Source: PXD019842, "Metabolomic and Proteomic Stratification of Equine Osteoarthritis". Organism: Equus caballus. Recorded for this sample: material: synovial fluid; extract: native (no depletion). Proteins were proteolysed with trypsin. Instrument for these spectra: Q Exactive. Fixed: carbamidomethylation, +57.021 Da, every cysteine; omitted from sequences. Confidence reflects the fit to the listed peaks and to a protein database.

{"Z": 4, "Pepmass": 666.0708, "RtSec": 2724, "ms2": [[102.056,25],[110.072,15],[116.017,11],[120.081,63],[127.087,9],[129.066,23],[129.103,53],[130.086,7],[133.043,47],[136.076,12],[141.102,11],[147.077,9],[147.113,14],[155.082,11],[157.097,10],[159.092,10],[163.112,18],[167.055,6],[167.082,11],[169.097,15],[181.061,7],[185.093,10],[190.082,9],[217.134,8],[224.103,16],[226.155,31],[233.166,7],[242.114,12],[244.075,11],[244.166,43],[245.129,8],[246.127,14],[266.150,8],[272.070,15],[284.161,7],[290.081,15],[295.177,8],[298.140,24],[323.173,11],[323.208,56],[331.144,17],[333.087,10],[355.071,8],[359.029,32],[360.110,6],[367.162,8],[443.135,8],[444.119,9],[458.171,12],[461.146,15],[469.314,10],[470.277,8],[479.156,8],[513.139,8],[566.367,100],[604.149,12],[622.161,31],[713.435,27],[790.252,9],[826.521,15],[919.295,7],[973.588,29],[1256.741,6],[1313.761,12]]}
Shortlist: {"ECN[+0.9840]GCPAECLGVGPSVFIFPPKPK": "95%"}
PTMs: deamidation on N3
Molecular formula: C118H181N29O35S3
Calculated mass: 2660.2437 Da
Bonds covered: 13 of 23
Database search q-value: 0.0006
Protein: Immunoglobulin heavy constant mu (IGHM, A0A5F5PLA4)
Measured neutral mass: 2660.254 Da
Stretches of unproven order: E1-C2, N3-C5, P6-A7, C9-V12, P14-V16, P21-K22
Fragment annotation: 102.056 -> a1; 120.081 -> immonium F; 127.087 -> GP-CO internal; 129.103 -> y1-H2O; 130.086 -> y1-NH3; 133.043 -> immonium C(cam); 141.102 -> PA-CO internal; 147.113 -> y1; 155.082 -> GP internal; 157.097 -> GV internal; 167.082 -> PS-H2O internal; 169.097 -> PA internal; 185.093 -> PS internal; 217.134 -> FP-CO internal; 224.103 -> GPS-H2O internal; 226.155 -> y2-H2O; 242.114 -> GPS internal; 244.166 -> y2; 245.129 -> FP internal; 266.150 -> PSV-H2O internal; 272.070 -> b2-H2O; 284.161 -> PSV internal; 290.081 -> b2; 298.140 -> PAE internal; 323.208 -> PPK internal; 331.144 -> CLG internal; 333.087 -> CN[+0.9840]G internal; 444.119 -> b4-H2O; 458.171 -> CPAE internal; 469.314 -> y4; 470.277 -> FPPK internal; 566.367 -> y5; 604.149 -> b5-H2O; 622.161 -> b5; 713.435 -> y6; 790.252 -> b7; 826.521 -> y7; 919.295 -> b8; 973.588 -> y8; 1256.741 -> y11; 1313.761 -> y12